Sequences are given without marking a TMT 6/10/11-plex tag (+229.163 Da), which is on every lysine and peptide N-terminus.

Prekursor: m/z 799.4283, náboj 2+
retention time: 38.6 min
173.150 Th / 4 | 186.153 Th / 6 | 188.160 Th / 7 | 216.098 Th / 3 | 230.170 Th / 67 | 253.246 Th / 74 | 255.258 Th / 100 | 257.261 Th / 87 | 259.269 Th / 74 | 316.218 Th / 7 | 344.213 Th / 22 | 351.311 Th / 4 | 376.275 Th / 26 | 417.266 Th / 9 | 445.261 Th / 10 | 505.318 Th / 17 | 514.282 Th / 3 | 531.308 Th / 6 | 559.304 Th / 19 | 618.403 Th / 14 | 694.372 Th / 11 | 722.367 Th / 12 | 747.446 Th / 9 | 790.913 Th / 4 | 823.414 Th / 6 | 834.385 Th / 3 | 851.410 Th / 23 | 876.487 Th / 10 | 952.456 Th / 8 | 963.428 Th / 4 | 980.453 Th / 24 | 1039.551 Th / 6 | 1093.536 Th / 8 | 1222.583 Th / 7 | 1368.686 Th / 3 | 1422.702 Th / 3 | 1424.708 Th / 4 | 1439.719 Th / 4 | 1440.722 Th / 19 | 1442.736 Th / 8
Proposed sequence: NTNYEEIEK (very strong)
PTMs: only the fixed ones
Chemical formula: C64[13C]8H114N14[15N]2O24
Backbone bonds with an ion: 8 of 8
Peptide ends: one end was not made by the enzyme
Order not shown by the fragments: none
Assignments: 230.170 -> tag ion, 376.275 -> y1, 980.453 -> b6, 851.410 -> b5, 344.213 -> b1, 559.304 -> b3, 505.318 -> y2, 618.403 -> y3, 722.367 -> b4, 694.372 -> a4, 445.261 -> b2, 876.487 -> y5, 747.446 -> y4, 417.266 -> a2, 1093.536 -> b7, 952.456 -> a6, 316.218 -> a1, 1222.583 -> b8, 1039.551 -> y6, 531.308 -> a3, 823.414 -> a5, 790.913 -> prec-NH3²⁺, 963.428 -> b6-NH3, 834.385 -> b5-NH3

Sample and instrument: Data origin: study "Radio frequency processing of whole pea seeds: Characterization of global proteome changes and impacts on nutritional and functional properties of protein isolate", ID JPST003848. The analysed material came from Lathyrus oleraceus subsp. oleraceus. Sample details: material: seed protein isolate. Enzyme used for proteolysis: trypsin. MS used: Q Exactive.